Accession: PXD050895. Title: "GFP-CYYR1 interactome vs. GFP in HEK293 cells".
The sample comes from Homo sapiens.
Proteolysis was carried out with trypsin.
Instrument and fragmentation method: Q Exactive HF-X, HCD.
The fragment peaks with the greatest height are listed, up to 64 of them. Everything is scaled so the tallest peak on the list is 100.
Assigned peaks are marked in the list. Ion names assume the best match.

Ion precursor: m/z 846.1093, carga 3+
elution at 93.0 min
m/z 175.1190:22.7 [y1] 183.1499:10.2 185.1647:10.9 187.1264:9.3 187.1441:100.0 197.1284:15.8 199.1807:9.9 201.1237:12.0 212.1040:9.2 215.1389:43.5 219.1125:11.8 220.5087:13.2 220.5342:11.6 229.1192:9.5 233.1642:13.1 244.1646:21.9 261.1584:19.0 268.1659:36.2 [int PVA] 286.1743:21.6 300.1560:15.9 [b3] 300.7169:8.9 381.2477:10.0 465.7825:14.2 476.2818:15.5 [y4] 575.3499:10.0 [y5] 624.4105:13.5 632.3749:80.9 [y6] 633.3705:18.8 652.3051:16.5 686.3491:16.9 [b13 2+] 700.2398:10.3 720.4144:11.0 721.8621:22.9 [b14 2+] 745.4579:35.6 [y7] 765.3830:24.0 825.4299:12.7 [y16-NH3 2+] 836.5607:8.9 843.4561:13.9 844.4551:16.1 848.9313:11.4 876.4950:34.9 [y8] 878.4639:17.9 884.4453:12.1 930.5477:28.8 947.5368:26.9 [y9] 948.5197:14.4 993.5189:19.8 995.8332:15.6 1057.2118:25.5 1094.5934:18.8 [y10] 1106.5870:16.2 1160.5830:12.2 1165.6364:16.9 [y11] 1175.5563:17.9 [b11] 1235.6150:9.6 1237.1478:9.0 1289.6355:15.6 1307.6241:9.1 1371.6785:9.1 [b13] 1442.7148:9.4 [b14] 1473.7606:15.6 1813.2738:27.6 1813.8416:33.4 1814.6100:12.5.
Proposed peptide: LGEVEDARGFTPVAFAMLGVTTVR (prob. 0.90)
Monoisotopic mass: 2535.3155 Da
Matched intensity: 33%
Source protein: Rhomboid domain-containing protein 2 (RHBDD2, Q6NTF9)
Location: 126-149
Order not fixed by the main ion series: L1-E3, V4-T11, P12-V13, T21-V23
Likely interfering peptide: TIALNGVEDVRTVLEHYALEDDPLAAFKQR (4+), giving b2 215.1389, b3 286.1743, y6 720.4144, y8 930.5477, y13 1473.7606